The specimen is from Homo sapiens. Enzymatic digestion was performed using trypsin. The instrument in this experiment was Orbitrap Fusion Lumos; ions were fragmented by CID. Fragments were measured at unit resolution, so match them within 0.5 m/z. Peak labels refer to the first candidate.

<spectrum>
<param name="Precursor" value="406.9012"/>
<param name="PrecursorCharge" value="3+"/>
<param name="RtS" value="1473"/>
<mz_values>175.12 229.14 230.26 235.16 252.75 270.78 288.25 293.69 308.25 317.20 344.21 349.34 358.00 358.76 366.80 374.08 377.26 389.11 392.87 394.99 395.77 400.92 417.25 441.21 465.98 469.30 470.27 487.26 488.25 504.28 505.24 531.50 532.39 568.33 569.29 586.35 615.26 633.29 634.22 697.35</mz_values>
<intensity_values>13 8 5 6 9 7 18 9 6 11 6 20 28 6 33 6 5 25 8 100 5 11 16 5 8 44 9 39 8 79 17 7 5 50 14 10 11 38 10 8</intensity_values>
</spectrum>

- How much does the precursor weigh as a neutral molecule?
  First m/z − 1.00728, then × 3: 1217.682 Da.

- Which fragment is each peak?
  y1 (175.12) | y4^2+ (252.75) | y2 (288.25) | b3^2+ (293.69) | y5-H2O^2+ (308.25) | y5^2+ (317.20) | b4-H2O^2+ (349.34) | y6^2+ (366.80) | b5-H2O^2+ (392.87) | precursor-H2O^3+ (400.92) | y3 (417.25) | b2-H2O (469.30) | b2 (487.26) | b2 M+1 (488.25) | y4 (504.28) | y4 M+1 (505.24) | b3-H2O (568.33) | b3-H2O M+1 (569.29) | b3 (586.35) | y5 (633.29) | y5 M+1 (634.22) | b4-H2O (697.35)

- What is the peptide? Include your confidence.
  {"EK(+229.16)VESELR": "99%"}

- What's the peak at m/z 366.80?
  For m/z 366.80, the assignment is y6^2+: the last 6 residues (VESELR), charge 2+.

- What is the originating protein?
  14-3-3 protein theta (YWHAQ, P27348), residues 84 to 91.

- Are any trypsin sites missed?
  missed=1; after K2.